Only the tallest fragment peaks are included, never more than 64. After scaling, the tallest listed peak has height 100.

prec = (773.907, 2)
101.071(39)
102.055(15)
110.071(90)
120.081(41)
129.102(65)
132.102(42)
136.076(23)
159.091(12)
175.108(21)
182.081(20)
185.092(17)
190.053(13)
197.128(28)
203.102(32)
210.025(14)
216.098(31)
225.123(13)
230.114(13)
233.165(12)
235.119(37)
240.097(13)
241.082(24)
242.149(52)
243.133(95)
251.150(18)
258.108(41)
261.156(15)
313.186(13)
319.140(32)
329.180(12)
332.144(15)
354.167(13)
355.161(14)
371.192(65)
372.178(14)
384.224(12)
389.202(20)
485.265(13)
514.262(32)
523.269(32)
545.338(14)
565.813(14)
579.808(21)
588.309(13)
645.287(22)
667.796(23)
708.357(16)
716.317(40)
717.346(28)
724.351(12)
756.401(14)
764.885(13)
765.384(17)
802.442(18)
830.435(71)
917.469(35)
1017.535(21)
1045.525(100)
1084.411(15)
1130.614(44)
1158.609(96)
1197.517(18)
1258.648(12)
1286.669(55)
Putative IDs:
#1 TTTQRELSQLQEL [almost certain, 99%]
PTMs: none; Intensity explained: 60%; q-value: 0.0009; Protein: Kinesin heavy chain isoform 5C (KIF5C, O60282); Residues the ladder does not order: T3-R5
Peaks accounted for: 101.071: imm Q, 102.055: imm E, 132.102: y1+, 175.108: a2+, 185.092: b2-H2O+, 203.102: b2+, 216.098: SQ internal, 230.114: TQ internal, 240.097: QE-H2O internal, 242.149: QL internal, 243.133: y2-H2O+, 258.108: QE internal, 329.180: LSQ internal, 371.192: y3-H2O+, 372.178: y3-NH3+, 389.202: y3+, 485.265: y4-NH3+, 514.262: b9-H2O++, 523.269: b9++, 579.808: b10++, 588.309: b5+, 708.357: b12++, 717.346: b6+, 802.442: a7+, 830.435: b7+, 917.469: b8+, 1017.535: a9+, 1045.525: b9+, 1130.614: a10+, 1158.609: b10+, 1286.669: b11+

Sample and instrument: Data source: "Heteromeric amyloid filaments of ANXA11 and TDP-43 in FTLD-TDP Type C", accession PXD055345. The sample was taken from Homo sapiens. Conditions of this sample: material: prefrontal cortex, sarkosyl-insoluble filament extract; clinical group: FTLD-TDP type C; extract: sarkosyl-insoluble, chymotrypsin digest; fraction: 2. Proteins were digested with chymotrypsin. Recorded with HCD fragmentation (instrument: Q Exactive Plus).